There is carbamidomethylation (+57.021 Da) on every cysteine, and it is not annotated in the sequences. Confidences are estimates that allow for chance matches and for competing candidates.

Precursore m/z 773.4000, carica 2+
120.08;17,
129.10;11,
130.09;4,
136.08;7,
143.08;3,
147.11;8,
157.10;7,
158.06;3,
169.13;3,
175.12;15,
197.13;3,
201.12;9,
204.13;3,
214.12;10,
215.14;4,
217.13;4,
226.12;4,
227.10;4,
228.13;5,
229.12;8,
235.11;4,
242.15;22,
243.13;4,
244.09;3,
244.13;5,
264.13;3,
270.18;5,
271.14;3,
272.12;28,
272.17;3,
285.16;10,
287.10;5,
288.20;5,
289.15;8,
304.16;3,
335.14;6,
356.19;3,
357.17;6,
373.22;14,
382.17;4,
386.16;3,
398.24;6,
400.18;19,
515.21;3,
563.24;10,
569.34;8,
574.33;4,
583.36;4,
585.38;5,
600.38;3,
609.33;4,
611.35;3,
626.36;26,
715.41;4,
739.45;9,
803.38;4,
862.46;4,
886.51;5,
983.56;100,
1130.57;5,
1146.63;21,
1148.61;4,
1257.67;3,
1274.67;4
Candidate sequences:
  [+43.0058]-DIQYPFLGPVPTR (prob. 0.99)
Modified residues: carbamylation on the N-terminus
Theoretical neutral mass: 1544.7987 Da
Precursor mass error: -8.6 ppm
Intensity explained: 62%
Bonds covered: 9 of 12
Assignments: 120.08: imm(F) | 136.08: imm(Y) | 169.13: int PV-CO | 175.12: y1 | 197.13: int PV | 242.15: int IQ | 244.13: a2 | 272.12: b2 | 356.19: y3-NH3 | 373.22: y3 | 382.17: b3-H2O | 400.18: b3 | 563.24: b4 | 569.34: y5 | 609.33: y6-NH3 | 611.35: int PFLGPV | 626.36: y6 | 739.45: y7 | 886.51: y8 | 983.56: y9 | 1146.63: y10 | 1257.67: y11-NH3 | 1274.67: y11

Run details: The analysed material came from Homo sapiens. enzyme=trypsin. Peptides were fragmented with HCD.